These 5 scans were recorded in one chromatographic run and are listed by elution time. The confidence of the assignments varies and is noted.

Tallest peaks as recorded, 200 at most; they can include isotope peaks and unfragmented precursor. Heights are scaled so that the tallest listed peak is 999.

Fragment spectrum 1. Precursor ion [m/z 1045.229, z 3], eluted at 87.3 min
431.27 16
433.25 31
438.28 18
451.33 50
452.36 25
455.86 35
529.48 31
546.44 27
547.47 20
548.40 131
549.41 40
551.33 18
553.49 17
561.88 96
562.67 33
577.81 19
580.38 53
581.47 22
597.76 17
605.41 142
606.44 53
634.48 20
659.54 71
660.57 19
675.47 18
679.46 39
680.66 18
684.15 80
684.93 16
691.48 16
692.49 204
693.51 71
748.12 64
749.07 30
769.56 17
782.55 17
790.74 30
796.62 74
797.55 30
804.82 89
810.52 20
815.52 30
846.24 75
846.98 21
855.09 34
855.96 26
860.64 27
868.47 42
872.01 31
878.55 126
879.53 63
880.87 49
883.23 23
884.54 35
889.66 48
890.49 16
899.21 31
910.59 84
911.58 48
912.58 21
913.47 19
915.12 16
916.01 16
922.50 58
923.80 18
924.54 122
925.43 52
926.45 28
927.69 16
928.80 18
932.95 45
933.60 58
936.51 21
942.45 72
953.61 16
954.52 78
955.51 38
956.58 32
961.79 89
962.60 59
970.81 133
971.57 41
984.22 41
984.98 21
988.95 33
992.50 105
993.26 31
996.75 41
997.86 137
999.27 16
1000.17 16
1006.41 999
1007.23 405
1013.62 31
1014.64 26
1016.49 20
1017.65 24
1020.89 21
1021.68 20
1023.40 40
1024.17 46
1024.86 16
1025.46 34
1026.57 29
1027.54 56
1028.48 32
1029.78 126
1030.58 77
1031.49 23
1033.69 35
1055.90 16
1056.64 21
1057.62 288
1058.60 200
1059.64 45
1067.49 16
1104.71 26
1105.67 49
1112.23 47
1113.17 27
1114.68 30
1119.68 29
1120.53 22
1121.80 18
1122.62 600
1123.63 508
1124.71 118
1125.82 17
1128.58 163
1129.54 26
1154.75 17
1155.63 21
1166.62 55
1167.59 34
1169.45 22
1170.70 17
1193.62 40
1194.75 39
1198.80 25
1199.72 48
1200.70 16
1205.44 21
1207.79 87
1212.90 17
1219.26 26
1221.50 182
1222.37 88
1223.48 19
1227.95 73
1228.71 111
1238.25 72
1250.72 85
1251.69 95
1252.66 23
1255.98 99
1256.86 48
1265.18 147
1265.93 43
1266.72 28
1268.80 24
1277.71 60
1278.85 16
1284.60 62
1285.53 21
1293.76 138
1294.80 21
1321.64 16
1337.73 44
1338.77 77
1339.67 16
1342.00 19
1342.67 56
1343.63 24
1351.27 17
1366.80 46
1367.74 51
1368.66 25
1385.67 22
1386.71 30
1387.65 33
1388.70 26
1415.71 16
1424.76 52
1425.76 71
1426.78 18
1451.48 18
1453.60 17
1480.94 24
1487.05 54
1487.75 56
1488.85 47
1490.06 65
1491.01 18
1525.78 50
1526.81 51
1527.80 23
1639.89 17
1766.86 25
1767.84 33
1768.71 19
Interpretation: [TMTpro]-QLLHN[Deamidated]FPPDQLTSSGAPFWSGPK[TMTpro]
Confidence: 0.60
Next best: [TMTpro]-QLLHNFPPDQ[Deamidated]LTSSGAPFWSGPK[TMTpro] (0.30)
The fragments leave the site open.
Measured neutral mass: 3132.665 Da
Marked peaks (top candidate): b1 = 433.25, y1 = 451.33, b2 = 546.44, y2 = 548.40, y2 M+1 = 549.41, y7^2 = 561.88, y3 = 605.41, y3 M+1 = 606.44, b3 = 659.54, b3 M+1 = 660.57, y4 = 692.49, y4 M+1 = 693.51, b4 = 796.62, b4 M+1 = 797.55, b11^2 = 804.82, y5 = 878.55, y5 M+1 = 879.53, b15^2 = 970.81, b16-H2O^2 or b16-NH3^2 = 997.86, b16^2 = 1006.41, y17-H2O^2 = 1029.78, y7 = 1122.62, y7 M+1 = 1123.63, b18^2 = 1128.58, b7 = 1155.63, y8 = 1193.62, b19^2 = 1221.50, y9 = 1250.72, b20^2 = 1265.18, b21^2 = 1293.76, y10 = 1337.73, b9 = 1367.74, b9 M+1 = 1368.66, y11 = 1424.76, y12 = 1525.78, y12 M+1 = 1526.81, y14 = 1766.86, y14 M+1 = 1767.84

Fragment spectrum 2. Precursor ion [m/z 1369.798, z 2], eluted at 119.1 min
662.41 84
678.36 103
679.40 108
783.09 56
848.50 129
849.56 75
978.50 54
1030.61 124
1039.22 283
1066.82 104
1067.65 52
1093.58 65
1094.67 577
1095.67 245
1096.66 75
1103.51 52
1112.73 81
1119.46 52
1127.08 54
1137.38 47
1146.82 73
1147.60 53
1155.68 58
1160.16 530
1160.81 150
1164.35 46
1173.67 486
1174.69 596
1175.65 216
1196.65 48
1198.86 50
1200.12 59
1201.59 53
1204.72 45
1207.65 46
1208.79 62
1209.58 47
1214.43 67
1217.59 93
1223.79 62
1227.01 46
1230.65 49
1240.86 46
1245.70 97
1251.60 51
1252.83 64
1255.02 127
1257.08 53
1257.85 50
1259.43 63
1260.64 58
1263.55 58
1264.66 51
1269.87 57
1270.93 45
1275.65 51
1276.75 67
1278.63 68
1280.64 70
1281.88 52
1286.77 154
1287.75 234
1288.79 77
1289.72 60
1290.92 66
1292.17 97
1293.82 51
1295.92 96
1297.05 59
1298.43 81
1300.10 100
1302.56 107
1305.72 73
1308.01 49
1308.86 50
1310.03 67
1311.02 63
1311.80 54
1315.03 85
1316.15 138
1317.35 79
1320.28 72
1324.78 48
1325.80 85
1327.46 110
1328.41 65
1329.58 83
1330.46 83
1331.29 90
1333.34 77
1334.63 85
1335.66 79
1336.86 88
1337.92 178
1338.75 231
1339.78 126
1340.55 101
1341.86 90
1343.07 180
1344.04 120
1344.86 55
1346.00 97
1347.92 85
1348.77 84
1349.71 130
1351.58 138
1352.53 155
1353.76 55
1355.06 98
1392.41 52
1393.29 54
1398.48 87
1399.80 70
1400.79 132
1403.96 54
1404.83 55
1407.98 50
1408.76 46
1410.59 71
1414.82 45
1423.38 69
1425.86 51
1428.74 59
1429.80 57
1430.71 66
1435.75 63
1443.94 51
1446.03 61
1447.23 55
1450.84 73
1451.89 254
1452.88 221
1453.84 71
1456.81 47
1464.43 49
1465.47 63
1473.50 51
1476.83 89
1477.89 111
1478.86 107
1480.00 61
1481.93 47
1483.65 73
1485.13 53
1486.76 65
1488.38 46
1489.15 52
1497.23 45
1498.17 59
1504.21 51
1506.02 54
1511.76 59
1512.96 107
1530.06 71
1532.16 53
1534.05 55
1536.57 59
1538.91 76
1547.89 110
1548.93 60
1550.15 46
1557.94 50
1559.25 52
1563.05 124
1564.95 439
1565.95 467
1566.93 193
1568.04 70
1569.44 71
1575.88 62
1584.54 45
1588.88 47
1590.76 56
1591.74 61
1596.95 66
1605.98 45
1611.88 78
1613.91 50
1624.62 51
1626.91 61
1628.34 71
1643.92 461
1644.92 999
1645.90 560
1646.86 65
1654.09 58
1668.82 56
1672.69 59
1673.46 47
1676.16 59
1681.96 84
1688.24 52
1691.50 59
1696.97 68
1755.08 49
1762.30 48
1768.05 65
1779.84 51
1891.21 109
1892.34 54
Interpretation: [TMTpro]-DLEK[TMTpro]PFLLPVEAVYSVPGR as its M+1 isotope
Confidence: 0.90
Formula: C116[13C]14H207N25[15N]4O34; Monoisotopic mass: 2736.5711 Da; Measured neutral mass: 2737.581 Da (M+1 peak)
Marked peaks: b3 = 662.41, y6 = 678.36, y8 = 848.50, y8 M+1 = 849.56, b4 = 1094.67, b4 M+1 = 1095.67, y18^2 = 1160.16, y11 = 1173.67, b5-NH3 = 1174.69, b5-NH3 M+1 = 1175.65, y12 = 1286.77, b6 = 1338.75, b6 M+1 = 1339.78, y13 = 1399.80, b7 = 1451.89, b7 M+1 = 1452.88, b8-NH3 = 1547.89, b8-NH3 M+1 = 1548.93, b8 = 1564.95, b8 M+1 = 1565.95, y15-NH3 = 1626.91, y15 = 1643.92, b9-NH3 = 1644.92, b9-NH3 M+1 = 1645.90

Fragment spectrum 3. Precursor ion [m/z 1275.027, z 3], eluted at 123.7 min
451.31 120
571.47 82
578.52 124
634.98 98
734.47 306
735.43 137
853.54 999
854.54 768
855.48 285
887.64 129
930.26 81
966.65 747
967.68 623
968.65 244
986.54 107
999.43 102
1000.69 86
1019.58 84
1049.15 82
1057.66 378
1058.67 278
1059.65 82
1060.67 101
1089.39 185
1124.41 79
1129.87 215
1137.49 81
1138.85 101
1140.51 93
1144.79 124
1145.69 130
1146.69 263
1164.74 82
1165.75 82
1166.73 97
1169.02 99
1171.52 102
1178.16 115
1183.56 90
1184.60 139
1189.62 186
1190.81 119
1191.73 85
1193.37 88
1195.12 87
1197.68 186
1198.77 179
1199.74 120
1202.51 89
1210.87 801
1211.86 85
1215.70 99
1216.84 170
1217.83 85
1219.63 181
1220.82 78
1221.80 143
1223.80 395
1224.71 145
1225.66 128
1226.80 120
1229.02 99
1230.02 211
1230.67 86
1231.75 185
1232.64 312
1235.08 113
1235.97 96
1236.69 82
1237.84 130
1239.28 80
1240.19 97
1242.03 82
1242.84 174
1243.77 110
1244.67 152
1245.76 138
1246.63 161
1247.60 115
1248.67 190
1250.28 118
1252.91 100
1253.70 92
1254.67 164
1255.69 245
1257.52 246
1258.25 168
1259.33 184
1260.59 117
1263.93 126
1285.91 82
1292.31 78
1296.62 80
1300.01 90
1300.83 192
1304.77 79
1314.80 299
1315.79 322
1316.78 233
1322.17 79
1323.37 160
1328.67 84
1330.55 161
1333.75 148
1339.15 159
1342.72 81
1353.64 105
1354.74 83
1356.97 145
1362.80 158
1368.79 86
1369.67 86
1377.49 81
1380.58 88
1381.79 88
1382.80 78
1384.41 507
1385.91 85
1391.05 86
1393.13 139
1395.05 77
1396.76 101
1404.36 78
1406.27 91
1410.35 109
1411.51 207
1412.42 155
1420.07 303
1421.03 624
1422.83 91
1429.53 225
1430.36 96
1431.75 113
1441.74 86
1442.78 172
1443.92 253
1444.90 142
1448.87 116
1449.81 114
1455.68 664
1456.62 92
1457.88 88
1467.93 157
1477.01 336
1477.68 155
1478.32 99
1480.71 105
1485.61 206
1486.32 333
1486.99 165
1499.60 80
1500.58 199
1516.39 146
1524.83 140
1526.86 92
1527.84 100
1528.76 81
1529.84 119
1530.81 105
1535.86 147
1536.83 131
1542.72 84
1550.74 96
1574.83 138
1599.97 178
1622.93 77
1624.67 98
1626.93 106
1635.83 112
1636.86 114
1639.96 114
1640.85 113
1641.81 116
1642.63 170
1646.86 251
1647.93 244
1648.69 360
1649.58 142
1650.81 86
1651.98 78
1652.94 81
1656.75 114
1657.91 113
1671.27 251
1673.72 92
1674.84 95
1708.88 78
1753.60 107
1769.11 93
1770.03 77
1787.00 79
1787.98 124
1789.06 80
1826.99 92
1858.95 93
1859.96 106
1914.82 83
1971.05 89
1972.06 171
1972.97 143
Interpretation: [TMTpro]-AQAALQAVSAVQSGSLALSGGPSNEGTVLPGQSPVLR as its M+1 isotope
Confidence: 0.60
Next best: [TMTpro]-AQAALQAVSAVQ[Deamidated]SGSLALSGGPSNEGTVLPGQSPVLR (0.15)
Measured neutral mass: 3822.059 Da (M+1 peak)
Marked peaks (top candidate): y5 = 571.47, y8 = 853.54, b6 = 887.64, y9 = 966.65, b8 = 1057.66, b8 M+1 = 1058.67, b9 = 1144.79, y11 = 1166.73, b10-H2O = 1197.68, b10 = 1215.70, y12 = 1223.80, y12 M+1 = 1224.71, y26^2 = 1254.67, b11 = 1314.80, b28-H2O^2 = 1420.07, b12 = 1442.78, y14-H2O = 1448.87, b13 = 1529.84, b13 M+1 = 1530.81, y15-H2O = 1535.86, y34^2 = 1624.67, b16 = 1787.00

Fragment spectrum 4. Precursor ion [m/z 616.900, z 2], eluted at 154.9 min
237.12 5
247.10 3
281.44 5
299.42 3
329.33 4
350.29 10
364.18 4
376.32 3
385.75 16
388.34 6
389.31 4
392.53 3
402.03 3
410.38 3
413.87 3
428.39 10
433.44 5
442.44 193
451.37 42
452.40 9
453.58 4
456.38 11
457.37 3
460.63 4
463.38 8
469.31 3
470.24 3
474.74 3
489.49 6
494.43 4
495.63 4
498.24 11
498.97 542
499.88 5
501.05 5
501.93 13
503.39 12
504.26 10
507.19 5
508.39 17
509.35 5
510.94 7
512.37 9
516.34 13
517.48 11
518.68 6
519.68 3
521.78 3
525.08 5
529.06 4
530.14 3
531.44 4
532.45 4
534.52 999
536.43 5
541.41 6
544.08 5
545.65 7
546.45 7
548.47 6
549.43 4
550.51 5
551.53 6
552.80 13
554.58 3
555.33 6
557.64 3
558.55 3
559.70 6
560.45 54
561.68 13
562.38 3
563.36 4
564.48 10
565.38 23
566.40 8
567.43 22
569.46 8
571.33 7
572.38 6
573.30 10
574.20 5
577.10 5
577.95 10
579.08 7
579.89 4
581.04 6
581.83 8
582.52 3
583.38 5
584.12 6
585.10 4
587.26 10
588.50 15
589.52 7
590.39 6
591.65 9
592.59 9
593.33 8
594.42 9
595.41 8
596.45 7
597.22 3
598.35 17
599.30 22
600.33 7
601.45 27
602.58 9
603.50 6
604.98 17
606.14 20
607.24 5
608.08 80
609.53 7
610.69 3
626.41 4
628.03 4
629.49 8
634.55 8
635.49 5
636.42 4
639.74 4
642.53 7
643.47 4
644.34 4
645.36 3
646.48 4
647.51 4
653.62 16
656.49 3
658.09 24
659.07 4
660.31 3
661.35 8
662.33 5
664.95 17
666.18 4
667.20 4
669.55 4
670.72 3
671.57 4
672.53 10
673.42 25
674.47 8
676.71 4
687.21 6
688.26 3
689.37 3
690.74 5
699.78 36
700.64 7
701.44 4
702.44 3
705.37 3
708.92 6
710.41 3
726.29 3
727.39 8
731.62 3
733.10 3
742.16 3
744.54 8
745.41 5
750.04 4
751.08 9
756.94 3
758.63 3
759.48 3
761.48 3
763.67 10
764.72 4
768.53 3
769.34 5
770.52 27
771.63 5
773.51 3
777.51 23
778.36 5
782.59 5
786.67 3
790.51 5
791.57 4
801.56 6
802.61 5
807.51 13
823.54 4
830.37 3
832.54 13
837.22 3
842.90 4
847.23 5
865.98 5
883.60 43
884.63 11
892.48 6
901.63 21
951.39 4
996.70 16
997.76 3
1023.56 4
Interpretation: [TMTpro]-ALAPLLLAF
Confidence: 0.85
Formula: C55[13C]7H102N10[15N]2O13; Monoisotopic mass: 1231.7865 Da; Measured neutral mass: 1231.785 Da
Marked peaks: b6^2 = 442.44, b3 = 560.45, parent-H2O^2 = 608.08, y6 = 673.42, y6 M+1 = 674.47, b5 = 770.52, b5 M+1 = 771.63, b6 = 883.60, b6 M+1 = 884.63

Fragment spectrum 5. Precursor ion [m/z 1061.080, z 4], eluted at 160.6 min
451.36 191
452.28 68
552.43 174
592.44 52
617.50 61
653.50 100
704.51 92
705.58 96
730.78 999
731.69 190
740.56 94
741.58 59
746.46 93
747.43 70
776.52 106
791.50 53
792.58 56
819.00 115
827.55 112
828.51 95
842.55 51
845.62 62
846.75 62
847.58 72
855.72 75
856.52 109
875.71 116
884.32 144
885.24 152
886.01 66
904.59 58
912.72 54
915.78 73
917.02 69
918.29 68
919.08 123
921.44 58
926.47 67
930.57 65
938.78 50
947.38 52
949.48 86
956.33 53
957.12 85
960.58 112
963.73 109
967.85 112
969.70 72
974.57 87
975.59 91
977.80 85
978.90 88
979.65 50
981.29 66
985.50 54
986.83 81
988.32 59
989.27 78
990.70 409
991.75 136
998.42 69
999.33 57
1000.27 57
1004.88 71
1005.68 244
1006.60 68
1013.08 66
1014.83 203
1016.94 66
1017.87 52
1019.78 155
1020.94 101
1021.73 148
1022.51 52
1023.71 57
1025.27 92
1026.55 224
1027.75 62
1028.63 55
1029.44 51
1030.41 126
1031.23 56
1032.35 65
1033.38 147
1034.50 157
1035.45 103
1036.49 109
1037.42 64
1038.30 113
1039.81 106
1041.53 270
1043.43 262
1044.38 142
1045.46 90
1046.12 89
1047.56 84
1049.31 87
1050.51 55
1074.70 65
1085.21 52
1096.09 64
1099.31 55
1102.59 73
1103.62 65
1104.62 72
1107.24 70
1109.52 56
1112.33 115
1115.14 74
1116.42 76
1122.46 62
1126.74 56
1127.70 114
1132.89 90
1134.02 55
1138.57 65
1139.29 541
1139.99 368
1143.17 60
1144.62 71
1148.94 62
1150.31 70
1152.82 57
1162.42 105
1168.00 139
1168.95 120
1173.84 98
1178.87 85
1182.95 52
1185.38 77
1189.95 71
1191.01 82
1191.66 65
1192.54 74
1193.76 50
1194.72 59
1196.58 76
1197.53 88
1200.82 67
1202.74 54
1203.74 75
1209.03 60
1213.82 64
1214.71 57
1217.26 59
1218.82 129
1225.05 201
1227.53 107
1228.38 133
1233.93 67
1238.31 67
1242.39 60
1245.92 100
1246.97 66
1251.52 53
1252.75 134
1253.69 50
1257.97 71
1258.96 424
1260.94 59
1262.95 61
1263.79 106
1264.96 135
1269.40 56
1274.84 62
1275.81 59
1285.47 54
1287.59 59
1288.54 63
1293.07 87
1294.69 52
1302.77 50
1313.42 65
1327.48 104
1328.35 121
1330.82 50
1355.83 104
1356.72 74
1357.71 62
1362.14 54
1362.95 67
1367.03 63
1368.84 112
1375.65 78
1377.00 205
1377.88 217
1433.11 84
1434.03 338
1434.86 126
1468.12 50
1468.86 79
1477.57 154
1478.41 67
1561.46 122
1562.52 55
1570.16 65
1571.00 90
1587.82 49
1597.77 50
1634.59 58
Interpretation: [TMTpro]-NVN[Deamidated]FFTK[TMTpro]PPIGTWDQVAEVLSWQFSSTTK[TMTpro]
Confidence: 0.35
Next best: [TMTpro]-N[Deamidated]VNFFTK[TMTpro]PPIGTWDQVAEVLSWQFSSTTK[TMTpro] (0.35); [TMTpro]-NVNFFTK[TMTpro]PPIGTWDQVAEVLSWQFSSTTK[TMTpro] as its M+1 isotope (0.20)
Measured neutral mass: 4240.291 Da
Marked peaks (top candidate): y1 = 451.36, y1 M+1 = 452.28, y2 = 552.43, y3 = 653.50, b7^2 = 730.78, y4 = 740.56, y5 = 827.55, b12^2 = 963.73, y6 = 974.57, y7 = 1102.59, y9 = 1375.65, b20^2 = 1434.03, b21^2 = 1477.57, y11 = 1587.82

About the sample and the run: The sample was taken from Homo sapiens. Experimental condition: strain: HEK293T; material: cultured cells; extract: AHA-labelled newly synthesized proteins, streptavidin enrichment. Cleavage enzyme: trypsin. The instrument in this experiment was Orbitrap Fusion Lumos; ions were fragmented by CID. Expect fragment mass errors of up to 0.5 m/z.